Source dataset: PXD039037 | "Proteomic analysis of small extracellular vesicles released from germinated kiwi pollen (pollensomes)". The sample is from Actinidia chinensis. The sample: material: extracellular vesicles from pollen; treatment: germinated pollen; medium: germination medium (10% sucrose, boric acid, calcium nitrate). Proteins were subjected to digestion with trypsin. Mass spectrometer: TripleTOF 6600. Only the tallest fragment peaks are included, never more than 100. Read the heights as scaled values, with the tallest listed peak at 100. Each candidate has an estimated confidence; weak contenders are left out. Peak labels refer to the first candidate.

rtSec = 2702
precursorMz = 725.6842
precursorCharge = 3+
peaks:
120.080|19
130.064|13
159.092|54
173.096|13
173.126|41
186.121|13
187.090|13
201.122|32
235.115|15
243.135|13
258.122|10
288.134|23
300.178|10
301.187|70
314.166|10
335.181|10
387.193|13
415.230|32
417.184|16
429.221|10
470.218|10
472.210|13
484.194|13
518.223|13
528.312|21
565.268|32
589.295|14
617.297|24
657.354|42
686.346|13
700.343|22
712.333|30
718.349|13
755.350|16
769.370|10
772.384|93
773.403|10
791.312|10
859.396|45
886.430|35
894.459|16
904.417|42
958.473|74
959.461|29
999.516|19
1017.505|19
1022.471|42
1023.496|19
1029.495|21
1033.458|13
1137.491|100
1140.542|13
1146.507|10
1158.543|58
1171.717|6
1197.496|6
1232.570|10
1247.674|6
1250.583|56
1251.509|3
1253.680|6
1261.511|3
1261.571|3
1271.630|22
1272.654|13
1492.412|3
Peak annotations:
  301.187 y3 +PGK
  415.230 y4 +N
  528.312 y5 +L
  657.354 y6 +E
  772.384 y7 +D
  958.473 y8 +W
  1029.495 y9 +A
  1158.543 y10 +E
  1271.630 y11 +I
  201.122 b2 +LS
  387.193 b4 +DA
  518.223 b5 +M
  617.297 b6 +V
  718.349 b7 +T
  904.417 b8 +W
  1017.505 b9 +I
  755.350 y7-NH3
  1140.542 y10-H2O
  1022.471 y18-H2O^2
  700.343 b7-H2O
  886.430 b8-H2O
  999.516 b9-H2O
  173.126 a2
  243.135 internal-IE
  258.122 internal-AW
  288.134 internal-TW
  417.184 internal-DAMV
  159.092 immonium W
Leading candidate: LSDAMVTWIEAWDELNPGK [99%]
Formula: C98H147N23O31S; Error: -2.1 ppm; Bond coverage: 14 of 18; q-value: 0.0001; From protein: UDP-arabinopyranose mutase (CEY00_Acc05820, A0A2R6RKI7); Order not shown by the fragments: L1-S2, D3-A4, P17-K19